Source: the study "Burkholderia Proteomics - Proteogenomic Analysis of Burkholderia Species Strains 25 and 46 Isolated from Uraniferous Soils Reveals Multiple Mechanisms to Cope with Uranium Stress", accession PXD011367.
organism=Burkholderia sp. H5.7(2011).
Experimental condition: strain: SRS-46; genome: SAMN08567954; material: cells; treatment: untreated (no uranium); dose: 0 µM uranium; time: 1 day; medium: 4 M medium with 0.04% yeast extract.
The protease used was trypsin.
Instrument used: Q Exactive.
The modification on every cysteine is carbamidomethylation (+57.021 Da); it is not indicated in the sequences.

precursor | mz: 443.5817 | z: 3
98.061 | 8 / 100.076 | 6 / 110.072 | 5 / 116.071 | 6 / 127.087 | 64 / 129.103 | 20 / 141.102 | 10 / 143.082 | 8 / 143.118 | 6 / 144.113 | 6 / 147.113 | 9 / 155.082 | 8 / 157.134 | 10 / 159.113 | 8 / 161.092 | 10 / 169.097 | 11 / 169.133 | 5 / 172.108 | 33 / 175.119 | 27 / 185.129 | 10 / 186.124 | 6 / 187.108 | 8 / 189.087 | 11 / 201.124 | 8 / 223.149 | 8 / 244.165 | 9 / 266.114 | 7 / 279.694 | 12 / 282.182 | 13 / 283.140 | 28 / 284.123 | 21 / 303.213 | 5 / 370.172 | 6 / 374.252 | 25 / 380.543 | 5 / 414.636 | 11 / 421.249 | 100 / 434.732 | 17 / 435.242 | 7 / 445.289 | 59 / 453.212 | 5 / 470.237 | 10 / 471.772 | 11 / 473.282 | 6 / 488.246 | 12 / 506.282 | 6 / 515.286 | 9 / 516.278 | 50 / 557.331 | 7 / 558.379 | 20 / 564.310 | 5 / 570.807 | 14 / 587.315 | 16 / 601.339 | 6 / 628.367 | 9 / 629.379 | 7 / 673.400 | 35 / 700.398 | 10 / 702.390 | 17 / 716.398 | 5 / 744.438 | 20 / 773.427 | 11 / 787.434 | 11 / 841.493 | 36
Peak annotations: {"421.249": "y8^2+", "445.289": "y4", "841.493": "y8", "673.400": "y6", "172.108": "b1", "283.140": "b2-NH3", "175.119": "y1", "374.252": "y3", "284.123": "internal-PAD", "744.438": "y7", "558.379": "y5", "570.807": "y11-NH3^2+", "488.246": "b4", "279.694": "y5^2+", "169.097": "internal-PA", "189.087": "internal-ST", "471.772": "y9^2+", "157.134": "internal-IA-CO", "185.129": "internal-IA", "470.237": "b4-H2O", "161.092": "internal-ST-CO", "141.102": "internal-PA-CO", "515.286": "y10^2+", "143.082": "internal-AA", "223.149": "y4^2+", "370.172": "b3-NH3", "144.113": "a1", "506.282": "y10-H2O^2+", "303.213": "y2"}
Match: (carb)-KQSTPADIAAKR
Confidence: fairly high, 85%
Also possible: K(carb)QSTPADIAAKR (very low, 5%)
The peaks do not settle the modification site.
PTMs: carbamylation on the N-terminus
Theoretical neutral mass: 1327.7208 Da
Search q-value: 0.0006
Observed mass: 1327.723 Da
Order taken from the database: none